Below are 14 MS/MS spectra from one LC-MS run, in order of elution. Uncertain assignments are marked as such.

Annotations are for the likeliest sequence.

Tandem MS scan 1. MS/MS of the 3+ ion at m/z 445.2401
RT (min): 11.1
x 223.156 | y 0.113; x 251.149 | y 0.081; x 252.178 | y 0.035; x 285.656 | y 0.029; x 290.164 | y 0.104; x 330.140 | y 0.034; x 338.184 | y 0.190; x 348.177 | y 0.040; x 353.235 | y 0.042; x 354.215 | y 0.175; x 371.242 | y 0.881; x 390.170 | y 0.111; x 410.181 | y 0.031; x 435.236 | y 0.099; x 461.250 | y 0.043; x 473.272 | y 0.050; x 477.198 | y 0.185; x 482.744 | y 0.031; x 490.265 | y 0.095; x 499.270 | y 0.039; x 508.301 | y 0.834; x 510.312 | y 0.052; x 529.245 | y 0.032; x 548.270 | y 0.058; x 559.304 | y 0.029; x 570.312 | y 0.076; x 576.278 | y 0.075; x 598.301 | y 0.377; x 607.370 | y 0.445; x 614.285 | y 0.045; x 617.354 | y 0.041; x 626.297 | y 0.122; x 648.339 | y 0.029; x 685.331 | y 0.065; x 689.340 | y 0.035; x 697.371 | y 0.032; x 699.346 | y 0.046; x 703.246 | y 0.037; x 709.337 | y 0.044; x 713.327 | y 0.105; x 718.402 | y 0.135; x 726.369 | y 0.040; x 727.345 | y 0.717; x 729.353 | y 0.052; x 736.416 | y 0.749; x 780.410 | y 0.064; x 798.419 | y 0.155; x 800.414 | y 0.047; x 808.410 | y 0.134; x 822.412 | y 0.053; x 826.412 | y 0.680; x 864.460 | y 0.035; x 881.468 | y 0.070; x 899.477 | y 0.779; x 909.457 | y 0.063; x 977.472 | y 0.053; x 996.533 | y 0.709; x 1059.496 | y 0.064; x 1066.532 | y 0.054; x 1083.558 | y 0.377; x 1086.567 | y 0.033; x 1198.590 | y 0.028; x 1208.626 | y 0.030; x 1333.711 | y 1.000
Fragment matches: 223.156 = a2 | 251.149 = b2 | 338.184 = b3 | 354.215 = y3-NH3 | 371.242 = y3 | 390.170 = PYE internal | 435.236 = b4 | 477.198 = SPYE internal | 508.301 = y4 | 529.245 = YEVH internal | 598.301 = b5 | 607.370 = y5 | 626.297 = PYEVH internal | 699.346 = a6 | 709.337 = b6-H2O | 718.402 = y6-H2O | 727.345 = b6 | 736.416 = y6 | 798.419 = a7 | 808.410 = b7-H2O | 826.412 = b7 | 881.468 = y7-H2O | 899.477 = y7 | 996.533 = y8 | 1066.532 = y9-NH3 | 1083.558 = y9 | 1333.711 = parent
Rank 1: HLSPYEVHPVR (near certain, 99%)
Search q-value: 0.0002

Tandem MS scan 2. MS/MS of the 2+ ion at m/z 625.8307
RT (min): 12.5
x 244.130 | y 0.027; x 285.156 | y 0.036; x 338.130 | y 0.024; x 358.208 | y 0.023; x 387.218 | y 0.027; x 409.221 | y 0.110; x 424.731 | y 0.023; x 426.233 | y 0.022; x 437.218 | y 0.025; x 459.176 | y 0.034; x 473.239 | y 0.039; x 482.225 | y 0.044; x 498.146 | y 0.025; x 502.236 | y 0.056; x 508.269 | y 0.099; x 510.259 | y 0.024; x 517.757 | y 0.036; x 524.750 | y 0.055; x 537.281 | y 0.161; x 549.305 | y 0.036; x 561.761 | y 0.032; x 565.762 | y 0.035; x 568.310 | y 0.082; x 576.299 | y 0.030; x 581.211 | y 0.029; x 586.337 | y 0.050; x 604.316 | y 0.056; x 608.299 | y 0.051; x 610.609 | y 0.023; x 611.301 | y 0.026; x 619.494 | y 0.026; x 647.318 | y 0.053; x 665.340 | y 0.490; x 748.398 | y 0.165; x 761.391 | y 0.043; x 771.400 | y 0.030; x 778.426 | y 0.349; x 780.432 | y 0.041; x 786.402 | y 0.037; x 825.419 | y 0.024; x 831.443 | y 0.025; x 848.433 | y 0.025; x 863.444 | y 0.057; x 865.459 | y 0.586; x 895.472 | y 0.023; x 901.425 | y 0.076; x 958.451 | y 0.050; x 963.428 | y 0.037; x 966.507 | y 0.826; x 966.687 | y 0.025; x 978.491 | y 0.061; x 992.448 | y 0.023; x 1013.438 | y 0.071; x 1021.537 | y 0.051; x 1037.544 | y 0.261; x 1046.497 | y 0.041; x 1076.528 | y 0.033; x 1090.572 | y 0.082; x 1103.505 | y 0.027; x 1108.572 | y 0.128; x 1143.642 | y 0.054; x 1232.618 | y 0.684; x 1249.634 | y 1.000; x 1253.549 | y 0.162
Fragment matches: 244.130 = AAT internal | 285.156 = b4 | 409.221 = y3 | 473.239 = b6 | 537.281 = y4 | 568.310 = b7-H2O | 665.340 = y5 | 761.391 = y6-NH3 | 778.426 = y6 | 825.419 = b9-NH3 | 848.433 = y7-NH3 | 865.459 = y7 | 895.472 = b10-H2O | 966.507 = y8 | 1037.544 = y9 | 1090.572 = y10-H2O | 1108.572 = y10
Rank 1: AAAATSIQQAYR (near certain, 99%)
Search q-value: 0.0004

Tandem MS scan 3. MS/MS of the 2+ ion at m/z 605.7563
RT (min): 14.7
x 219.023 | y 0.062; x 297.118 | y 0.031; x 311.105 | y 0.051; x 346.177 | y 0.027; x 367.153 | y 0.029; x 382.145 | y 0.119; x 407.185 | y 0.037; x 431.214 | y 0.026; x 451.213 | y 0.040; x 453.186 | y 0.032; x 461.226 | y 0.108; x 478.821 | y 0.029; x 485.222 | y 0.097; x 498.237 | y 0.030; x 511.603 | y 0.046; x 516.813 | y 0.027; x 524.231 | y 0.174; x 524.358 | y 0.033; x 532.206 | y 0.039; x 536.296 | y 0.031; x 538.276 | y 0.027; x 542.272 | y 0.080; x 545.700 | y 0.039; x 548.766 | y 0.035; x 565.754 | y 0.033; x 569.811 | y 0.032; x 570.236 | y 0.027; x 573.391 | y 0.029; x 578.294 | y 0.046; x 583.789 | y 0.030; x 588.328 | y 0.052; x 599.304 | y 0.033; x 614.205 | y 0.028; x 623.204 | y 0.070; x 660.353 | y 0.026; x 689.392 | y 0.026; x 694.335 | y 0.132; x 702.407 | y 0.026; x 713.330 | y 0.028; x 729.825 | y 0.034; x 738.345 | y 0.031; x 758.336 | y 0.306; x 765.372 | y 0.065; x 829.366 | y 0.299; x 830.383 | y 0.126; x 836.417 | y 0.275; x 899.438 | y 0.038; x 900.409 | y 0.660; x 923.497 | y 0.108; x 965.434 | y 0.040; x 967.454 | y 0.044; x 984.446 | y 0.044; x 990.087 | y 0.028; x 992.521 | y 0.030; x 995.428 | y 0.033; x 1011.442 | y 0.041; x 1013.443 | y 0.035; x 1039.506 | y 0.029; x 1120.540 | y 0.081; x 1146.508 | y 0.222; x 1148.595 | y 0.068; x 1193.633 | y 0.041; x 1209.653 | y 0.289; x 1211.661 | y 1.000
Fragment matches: 311.105 = b2 | 382.145 = b3 | 453.186 = b4 | 485.222 = y3 | 524.231 = y8++ | 694.335 = y5-CH4SO | 758.336 = y5 | 765.372 = y6-CH4SO | 829.366 = y6 | 836.417 = y7-CH4SO | 900.409 = y7
Rank 1: YM[+15.9949]AAC[+57.0215]LM[+15.9949]YR (near certain, 99%)
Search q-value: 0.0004

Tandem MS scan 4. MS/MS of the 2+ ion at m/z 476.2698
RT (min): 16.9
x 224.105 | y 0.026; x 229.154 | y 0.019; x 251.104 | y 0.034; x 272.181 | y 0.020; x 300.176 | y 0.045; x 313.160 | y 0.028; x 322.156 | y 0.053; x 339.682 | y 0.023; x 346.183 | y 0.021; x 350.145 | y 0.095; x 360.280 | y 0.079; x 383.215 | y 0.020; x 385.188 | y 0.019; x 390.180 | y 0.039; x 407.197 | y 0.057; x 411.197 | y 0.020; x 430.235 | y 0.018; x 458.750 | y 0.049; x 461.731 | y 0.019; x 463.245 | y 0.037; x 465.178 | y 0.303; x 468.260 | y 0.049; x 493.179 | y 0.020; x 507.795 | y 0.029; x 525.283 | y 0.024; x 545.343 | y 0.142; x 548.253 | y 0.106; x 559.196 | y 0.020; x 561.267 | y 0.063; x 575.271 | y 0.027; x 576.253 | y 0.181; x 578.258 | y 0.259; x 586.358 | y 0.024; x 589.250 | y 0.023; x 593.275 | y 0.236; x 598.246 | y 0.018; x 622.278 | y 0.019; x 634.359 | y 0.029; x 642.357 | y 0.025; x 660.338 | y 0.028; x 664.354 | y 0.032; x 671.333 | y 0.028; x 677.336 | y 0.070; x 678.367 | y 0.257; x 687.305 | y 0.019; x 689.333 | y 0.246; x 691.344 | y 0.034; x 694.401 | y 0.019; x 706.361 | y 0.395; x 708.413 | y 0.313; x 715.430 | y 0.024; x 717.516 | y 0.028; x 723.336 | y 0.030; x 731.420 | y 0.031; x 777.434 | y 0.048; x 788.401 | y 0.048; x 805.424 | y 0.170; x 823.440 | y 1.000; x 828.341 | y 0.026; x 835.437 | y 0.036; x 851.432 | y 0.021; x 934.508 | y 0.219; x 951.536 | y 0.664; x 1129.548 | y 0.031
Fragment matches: 229.154 = y2-NH3 | 407.197 = b3 | 465.178 = DYW internal | 545.343 = y4 | 576.253 = b4-NH3 | 593.275 = b4 | 678.367 = a5 | 689.333 = b5-NH3 | 706.361 = b5 | 708.413 = y5 | 777.434 = a6 | 788.401 = b6-NH3 | 805.424 = b6 | 823.440 = y6 | 951.536 = parent
Rank 1: KDYWLVK (near certain, 99%)
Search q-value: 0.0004

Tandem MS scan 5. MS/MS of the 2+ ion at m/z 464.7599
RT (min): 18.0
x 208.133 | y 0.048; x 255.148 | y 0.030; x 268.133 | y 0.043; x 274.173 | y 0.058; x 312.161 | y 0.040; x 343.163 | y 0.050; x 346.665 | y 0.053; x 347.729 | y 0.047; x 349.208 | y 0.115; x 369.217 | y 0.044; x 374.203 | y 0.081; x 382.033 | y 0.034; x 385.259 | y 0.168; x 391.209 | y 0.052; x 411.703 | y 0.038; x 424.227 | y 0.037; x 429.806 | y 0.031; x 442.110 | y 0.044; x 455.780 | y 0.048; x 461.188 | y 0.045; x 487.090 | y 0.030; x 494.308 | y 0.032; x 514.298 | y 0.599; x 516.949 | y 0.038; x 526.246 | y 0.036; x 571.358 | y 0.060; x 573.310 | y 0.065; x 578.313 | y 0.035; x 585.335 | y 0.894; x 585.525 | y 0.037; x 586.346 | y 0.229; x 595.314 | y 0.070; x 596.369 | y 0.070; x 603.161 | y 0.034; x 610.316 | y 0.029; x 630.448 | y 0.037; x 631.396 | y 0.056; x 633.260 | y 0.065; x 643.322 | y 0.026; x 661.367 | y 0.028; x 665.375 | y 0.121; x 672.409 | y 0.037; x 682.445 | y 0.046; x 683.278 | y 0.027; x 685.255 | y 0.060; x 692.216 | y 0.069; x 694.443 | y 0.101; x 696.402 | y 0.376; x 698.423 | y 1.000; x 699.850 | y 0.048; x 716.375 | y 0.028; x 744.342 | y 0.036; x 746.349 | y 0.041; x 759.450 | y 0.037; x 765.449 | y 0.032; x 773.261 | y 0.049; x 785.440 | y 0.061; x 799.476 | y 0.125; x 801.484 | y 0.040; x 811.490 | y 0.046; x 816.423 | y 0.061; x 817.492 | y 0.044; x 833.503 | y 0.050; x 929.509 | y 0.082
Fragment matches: 255.148 = y2-NH3 | 385.259 = y3 | 514.298 = y4 | 526.246 = b5-H2O | 585.335 = y5 | 698.423 = y6 | 799.476 = y7
Rank 1: ETLAEIPR (near certain, 99%)
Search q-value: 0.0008

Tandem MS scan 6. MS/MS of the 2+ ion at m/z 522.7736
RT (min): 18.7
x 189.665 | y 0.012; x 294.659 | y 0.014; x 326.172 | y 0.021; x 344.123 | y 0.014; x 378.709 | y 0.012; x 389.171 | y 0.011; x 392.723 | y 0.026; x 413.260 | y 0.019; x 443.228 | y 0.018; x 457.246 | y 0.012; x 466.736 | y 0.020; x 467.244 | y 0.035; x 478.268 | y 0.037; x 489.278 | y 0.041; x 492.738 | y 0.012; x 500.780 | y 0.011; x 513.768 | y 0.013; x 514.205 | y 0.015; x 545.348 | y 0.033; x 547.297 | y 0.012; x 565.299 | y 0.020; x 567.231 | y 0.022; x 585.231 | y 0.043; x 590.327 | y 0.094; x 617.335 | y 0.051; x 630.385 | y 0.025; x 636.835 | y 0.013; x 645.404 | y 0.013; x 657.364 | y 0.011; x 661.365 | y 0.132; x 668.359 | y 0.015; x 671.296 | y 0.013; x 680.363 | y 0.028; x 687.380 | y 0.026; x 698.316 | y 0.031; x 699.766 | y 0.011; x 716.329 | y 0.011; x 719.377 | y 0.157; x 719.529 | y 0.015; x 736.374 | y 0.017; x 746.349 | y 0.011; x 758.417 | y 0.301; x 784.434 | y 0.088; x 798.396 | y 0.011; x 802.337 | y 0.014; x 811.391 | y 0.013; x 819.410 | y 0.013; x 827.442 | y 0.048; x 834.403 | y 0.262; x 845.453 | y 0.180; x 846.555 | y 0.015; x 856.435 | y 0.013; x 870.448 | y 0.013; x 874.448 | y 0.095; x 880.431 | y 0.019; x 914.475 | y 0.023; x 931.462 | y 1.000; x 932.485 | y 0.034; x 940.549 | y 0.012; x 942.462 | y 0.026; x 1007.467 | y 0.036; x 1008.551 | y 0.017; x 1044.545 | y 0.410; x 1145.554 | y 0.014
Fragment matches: 326.172 = b3 | 478.268 = y4 | 513.768 = parent-H2O++ | 547.297 = y5-H2O | 565.299 = y5 | 585.231 = PDGPSM internal | 698.316 = b7 | 719.377 = y7 | 811.391 = b8 | 834.403 = y8 | 880.431 = b9-H2O | 931.462 = y9 | 1044.545 = parent
Rank 1: LPDGPSMISK (near certain, 99%)
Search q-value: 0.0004
Probably co-isolated: LSSPATLNSR, charge 2, m/z 523.29; its peaks: 489.278 = y4 | 590.327 = y5 | 661.365 = y6 | 758.417 = y7 | 932.485 = y9

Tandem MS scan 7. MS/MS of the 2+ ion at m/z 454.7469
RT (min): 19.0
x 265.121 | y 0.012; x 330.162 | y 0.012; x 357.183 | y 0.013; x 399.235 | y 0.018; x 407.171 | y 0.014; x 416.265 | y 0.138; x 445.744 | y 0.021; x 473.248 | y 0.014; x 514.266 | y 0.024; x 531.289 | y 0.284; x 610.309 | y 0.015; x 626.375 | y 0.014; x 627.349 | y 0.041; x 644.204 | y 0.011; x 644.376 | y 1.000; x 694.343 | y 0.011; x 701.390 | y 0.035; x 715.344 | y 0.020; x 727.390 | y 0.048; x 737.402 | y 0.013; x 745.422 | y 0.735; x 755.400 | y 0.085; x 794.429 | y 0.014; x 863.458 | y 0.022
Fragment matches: 265.121 = b2 | 399.235 = y3-NH3 | 416.265 = y3 | 445.744 = parent-H2O++ | 514.266 = y4-NH3 | 531.289 = y4 | 626.375 = y5-H2O | 627.349 = y5-NH3 | 644.376 = y5 | 745.422 = y6
Rank 1: YTLDQLR (likely, 65%); alternatively YTLDQIR (long shot, 35%)
The sequence fits with Ile and with Leu.

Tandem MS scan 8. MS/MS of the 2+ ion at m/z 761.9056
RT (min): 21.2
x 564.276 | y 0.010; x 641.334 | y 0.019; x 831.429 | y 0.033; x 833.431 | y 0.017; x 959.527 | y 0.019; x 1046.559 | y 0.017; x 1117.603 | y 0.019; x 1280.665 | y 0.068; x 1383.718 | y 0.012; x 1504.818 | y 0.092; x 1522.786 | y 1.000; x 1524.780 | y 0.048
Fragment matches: 564.276 = b5 | 831.429 = y7 | 959.527 = y8 | 1046.559 = y9 | 1117.603 = y10 | 1280.665 = y11 | 1522.786 = parent
Rank 1: EIYASKPDMVELK (very likely, 90%)
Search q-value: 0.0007

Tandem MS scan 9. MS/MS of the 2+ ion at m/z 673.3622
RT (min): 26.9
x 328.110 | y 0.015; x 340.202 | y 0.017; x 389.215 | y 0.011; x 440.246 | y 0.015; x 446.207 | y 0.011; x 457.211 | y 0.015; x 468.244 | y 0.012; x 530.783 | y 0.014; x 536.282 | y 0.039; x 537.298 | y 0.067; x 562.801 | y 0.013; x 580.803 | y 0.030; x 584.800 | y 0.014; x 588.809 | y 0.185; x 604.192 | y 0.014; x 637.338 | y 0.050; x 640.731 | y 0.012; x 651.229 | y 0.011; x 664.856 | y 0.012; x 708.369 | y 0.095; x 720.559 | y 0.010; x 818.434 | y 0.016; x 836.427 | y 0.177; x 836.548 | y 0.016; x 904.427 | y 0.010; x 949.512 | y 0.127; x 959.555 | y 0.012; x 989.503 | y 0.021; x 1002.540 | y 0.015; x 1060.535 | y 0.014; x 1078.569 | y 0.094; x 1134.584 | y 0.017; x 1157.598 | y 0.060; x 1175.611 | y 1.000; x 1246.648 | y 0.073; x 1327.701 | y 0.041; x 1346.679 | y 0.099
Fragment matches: 389.215 = y3 | 468.244 = PELQ internal | 530.783 = y9-H2O++ | 536.282 = y4 | 637.338 = y5 | 664.856 = parent-NH3++ | 708.369 = y6 | 836.427 = y7 | 949.512 = y8 | 1060.535 = y9-H2O | 1078.569 = y9 | 1157.598 = y10-H2O | 1175.611 = y10 | 1246.648 = y11
Rank 1: VAPELQATFVDR (near certain, 99%)
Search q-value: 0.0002

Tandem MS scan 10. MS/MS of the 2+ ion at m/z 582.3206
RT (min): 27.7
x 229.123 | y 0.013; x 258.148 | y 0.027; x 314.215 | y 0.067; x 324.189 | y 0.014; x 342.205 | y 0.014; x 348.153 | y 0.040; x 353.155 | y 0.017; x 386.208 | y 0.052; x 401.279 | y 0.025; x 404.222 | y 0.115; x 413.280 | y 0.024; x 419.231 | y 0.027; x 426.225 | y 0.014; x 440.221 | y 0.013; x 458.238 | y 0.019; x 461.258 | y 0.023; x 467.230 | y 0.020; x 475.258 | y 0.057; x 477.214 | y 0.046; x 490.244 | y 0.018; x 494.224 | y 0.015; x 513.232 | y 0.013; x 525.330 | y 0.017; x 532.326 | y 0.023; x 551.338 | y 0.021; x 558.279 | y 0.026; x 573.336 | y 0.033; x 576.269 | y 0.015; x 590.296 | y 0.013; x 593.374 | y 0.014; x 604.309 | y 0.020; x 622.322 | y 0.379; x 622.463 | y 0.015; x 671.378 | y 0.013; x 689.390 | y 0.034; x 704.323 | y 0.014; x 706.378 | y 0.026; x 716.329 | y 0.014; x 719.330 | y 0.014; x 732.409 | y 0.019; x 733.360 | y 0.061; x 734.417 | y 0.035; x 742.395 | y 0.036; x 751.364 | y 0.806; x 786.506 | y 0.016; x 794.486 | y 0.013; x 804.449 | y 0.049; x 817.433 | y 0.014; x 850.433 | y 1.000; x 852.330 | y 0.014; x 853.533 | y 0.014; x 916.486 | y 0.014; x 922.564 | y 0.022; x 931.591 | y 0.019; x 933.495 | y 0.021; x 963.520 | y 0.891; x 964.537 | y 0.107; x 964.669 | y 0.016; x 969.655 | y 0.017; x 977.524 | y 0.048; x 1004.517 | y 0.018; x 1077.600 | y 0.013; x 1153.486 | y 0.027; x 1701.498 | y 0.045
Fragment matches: 258.148 = y2-NH3 | 314.215 = b3 | 342.205 = IVE internal | 386.208 = y3-H2O | 404.222 = y3 | 413.280 = b4 | 475.258 = y4 | 604.309 = y5-H2O | 622.322 = y5 | 671.378 = b6-H2O | 689.390 = b6 | 733.360 = y6-H2O | 751.364 = y6 | 850.433 = y7 | 963.520 = y8
Rank 1: SIIVEFAEQK (near certain, 99%)
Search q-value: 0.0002

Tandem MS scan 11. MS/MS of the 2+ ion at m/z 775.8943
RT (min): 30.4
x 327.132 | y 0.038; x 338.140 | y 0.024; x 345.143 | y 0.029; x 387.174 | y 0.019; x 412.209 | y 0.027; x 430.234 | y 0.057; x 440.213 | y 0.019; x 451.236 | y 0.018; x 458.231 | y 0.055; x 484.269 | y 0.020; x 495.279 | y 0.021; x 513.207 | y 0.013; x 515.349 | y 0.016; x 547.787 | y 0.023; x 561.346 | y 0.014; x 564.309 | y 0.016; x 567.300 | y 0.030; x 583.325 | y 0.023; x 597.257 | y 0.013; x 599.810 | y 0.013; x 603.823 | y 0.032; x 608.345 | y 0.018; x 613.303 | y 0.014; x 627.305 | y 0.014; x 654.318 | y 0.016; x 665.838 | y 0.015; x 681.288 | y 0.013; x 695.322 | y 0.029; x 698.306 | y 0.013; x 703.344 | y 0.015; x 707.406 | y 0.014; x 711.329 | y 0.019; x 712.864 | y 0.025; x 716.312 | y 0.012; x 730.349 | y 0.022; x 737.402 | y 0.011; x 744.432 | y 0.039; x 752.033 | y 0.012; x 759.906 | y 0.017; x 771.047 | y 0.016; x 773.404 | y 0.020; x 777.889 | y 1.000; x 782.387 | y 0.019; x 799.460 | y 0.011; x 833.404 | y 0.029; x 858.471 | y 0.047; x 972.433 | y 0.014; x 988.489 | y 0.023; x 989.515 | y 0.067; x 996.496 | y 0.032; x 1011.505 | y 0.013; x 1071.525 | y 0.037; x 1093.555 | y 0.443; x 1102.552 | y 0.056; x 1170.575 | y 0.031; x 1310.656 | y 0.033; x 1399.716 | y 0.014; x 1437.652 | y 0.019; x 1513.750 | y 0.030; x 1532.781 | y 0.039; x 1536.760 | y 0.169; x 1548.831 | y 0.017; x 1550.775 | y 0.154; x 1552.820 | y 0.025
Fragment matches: 327.132 = b4-H2O | 345.143 = b4 | 430.234 = a5 | 440.213 = b5-H2O | 458.231 = b5 | 603.823 = y12++ | 703.344 = y14-NH3++ | 707.406 = y7 | 711.329 = b8-H2O | 996.496 = y10 | 1093.555 = y11 | 1550.775 = parent
Rank 1: GATDLPSSDFSLVGGK (very likely, 90%)
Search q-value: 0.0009

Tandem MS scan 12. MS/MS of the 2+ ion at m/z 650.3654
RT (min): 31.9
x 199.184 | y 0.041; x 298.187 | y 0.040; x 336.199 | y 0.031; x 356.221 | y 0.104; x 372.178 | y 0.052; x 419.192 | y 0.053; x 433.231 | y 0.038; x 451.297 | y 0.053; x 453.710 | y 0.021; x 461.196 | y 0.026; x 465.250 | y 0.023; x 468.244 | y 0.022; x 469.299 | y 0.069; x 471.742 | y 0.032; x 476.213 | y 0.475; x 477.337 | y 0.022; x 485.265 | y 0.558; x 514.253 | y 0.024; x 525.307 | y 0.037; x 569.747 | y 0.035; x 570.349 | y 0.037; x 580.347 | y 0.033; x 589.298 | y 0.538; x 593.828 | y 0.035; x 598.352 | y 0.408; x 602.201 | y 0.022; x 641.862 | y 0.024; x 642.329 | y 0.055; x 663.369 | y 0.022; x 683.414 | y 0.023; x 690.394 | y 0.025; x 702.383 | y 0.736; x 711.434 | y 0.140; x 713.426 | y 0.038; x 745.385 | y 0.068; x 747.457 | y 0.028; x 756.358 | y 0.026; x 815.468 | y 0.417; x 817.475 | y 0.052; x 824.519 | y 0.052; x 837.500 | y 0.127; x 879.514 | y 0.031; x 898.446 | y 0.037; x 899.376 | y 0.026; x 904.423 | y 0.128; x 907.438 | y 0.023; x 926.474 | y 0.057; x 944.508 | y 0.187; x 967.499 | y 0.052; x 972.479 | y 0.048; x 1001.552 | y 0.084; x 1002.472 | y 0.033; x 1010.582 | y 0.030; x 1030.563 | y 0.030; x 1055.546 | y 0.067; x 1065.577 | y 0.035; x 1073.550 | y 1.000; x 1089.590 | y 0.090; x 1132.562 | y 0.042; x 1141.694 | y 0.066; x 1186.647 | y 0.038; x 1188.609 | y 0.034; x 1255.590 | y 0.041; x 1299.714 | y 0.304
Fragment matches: 199.184 = a2 | 356.221 = b3 | 372.178 = IEE internal | 419.192 = y3 | 476.213 = y4 | 485.265 = b4 | 589.298 = y5 | 593.828 = y10++ | 598.352 = b5 | 702.383 = y6 | 711.434 = b6 | 815.468 = y7 | 824.519 = b7 | 944.508 = y8 | 1010.582 = b9 | 1055.546 = y9-H2O | 1073.550 = y9 | 1186.647 = y10
Rank 1: LIEEIIIGEDR (near certain, 99%)
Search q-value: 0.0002

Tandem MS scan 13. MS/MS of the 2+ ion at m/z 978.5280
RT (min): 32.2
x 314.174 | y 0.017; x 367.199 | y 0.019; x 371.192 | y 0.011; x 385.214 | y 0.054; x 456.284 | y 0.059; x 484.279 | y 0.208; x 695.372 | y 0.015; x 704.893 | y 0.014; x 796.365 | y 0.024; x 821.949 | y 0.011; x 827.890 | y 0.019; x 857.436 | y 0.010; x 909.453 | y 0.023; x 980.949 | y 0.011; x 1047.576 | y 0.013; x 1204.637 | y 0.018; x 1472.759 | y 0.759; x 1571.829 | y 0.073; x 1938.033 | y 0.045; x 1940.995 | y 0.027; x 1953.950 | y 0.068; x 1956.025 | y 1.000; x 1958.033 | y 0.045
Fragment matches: 314.174 = b3 | 367.199 = b4-H2O | 385.214 = b4 | 456.284 = a5 | 484.279 = b5 | 695.372 = b7 | 796.365 = y7 | 821.949 = y16++ | 909.453 = y8 | 1047.576 = b11 | 1204.637 = y11 | 1472.759 = y14 | 1571.829 = y15 | 1956.025 = parent
Rank 1: ELAAVPNGPVVIDNSSAFR (very likely, 90%)
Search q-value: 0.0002

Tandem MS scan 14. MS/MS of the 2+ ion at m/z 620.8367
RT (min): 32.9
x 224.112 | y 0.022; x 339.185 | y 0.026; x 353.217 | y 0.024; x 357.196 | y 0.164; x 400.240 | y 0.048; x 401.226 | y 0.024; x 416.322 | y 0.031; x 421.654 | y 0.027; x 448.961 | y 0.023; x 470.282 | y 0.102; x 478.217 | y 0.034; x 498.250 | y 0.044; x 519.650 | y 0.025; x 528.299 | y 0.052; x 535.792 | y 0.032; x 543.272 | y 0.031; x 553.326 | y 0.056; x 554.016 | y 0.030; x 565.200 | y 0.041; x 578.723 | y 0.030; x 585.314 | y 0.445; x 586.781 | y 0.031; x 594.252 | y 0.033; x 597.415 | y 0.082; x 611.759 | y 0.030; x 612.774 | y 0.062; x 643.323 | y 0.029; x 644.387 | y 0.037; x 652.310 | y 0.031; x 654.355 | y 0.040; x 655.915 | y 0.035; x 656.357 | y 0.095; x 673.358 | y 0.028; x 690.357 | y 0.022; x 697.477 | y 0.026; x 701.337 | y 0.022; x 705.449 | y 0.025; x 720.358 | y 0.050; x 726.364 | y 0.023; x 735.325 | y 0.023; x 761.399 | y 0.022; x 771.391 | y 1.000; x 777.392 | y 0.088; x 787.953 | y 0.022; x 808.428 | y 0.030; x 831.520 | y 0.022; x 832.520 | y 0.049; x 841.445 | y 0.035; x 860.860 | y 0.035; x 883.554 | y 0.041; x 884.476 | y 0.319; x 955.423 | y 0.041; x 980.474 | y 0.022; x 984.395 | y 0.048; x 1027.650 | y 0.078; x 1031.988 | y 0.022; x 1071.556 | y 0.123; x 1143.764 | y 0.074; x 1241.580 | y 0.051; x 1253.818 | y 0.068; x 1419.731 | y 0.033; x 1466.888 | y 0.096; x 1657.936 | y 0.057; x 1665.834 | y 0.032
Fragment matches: 339.185 = b3-H2O | 357.196 = b3 | 400.240 = y3 | 470.282 = b4 | 528.299 = y4 | 535.792 = y8++ | 543.272 = WLWG internal | 585.314 = y5 | 656.357 = b5 | 771.391 = y6 | 841.445 = b7 | 884.476 = y7
Rank 1: GIWLWGQPQR (near certain, 99%)
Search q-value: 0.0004

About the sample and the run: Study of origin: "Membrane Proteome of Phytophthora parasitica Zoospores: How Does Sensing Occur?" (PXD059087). Sample: Phytophthora nicotianae. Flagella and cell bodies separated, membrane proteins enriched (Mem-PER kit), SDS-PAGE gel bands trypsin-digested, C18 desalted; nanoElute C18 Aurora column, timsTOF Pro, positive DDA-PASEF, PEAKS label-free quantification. Sample details: material: zoospore flagella membrane fraction; time: zoospore stage; medium: V8 liquid medium, then 2% water agar for 7 days, zoospores released in water; extract: membrane-enriched (Mem-PER), SDS-PAGE gel band in-gel tryptic digest. Digestion was done with trypsin. Instrument: timsTOF Pro.